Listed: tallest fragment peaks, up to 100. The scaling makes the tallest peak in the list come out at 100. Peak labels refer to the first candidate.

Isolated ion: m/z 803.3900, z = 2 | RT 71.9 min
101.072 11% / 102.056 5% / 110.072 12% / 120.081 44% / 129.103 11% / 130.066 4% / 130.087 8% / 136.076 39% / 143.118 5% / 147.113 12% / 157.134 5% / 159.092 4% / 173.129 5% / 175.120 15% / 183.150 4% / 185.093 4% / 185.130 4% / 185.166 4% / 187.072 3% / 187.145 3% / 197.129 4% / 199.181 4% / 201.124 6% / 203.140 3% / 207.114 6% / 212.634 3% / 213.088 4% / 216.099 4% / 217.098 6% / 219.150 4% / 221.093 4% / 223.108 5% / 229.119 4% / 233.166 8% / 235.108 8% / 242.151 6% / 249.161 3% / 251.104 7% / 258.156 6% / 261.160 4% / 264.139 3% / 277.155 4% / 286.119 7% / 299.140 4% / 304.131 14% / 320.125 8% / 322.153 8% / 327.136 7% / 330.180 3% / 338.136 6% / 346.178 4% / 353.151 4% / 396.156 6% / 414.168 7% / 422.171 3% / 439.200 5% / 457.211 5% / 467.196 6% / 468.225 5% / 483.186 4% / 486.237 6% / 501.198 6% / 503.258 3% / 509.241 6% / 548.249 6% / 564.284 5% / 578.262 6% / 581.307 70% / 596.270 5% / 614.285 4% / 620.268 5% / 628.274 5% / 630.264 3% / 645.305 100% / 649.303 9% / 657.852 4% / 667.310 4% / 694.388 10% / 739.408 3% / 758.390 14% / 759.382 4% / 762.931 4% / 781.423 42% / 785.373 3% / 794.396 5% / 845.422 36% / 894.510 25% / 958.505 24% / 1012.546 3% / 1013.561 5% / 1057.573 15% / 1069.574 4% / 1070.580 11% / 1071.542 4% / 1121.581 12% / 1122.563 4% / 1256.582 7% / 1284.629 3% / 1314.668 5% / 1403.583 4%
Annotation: 175.120 [y1 +R] | 322.153 [y2 +M[Oxidation]] | 548.249 [y4 +PE] | 645.305 [y5 +P] | 758.390 [y6 +L] | 845.422 [y7 +S] | 958.505 [y8 +L] | 1121.581 [y9 +Y] | 235.108 [b2 +FS] | 1284.629 [b11] | 258.156 [y2-CH4SO] | 581.307 [y5-CH4SO] | 628.274 [y5-NH3] | 694.388 [y6-CH4SO] | 781.423 [y7-CH4SO] | 894.510 [y8-CH4SO] | 1057.573 [y9-CH4SO] | 217.098 [b2-H2O] | 304.131 [b3-H2O] | 467.196 [b4-H2O] | 630.264 [b5-H2O] | 207.114 [a2] | 320.125 [internal-SSY-H2O] | 338.136 [internal-SSY] | 396.156 [internal-SYY-H2O] | 414.168 [internal-SYY] | 501.198 [internal-SSYY] | 102.056 [imm E] | 120.081 [imm F] | 136.076 [imm Y]
Putative peptide: FSSYYLSLPPEM[Oxidation]R - firm, 99%
Formula: C74H108N16O22S
Matched intensity: 61%
Protein: Asparagine synthetase [glutamine-hydrolyzing] (ASNS, P08243)
Residues: 425-437
Protein's organism: Homo sapiens
Observed mass: 1604.765 Da
Residues the ladder does not order: F1-S2, S3-Y4, P10-E11

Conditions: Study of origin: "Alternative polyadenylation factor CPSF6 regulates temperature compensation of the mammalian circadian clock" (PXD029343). The biological source of the sample is Homo sapiens. Recorded for this sample: strain: U-2 OS; material: cells. The digesting enzyme was trypsin. Fragmentation: HCD; instrument: Q Exactive HF.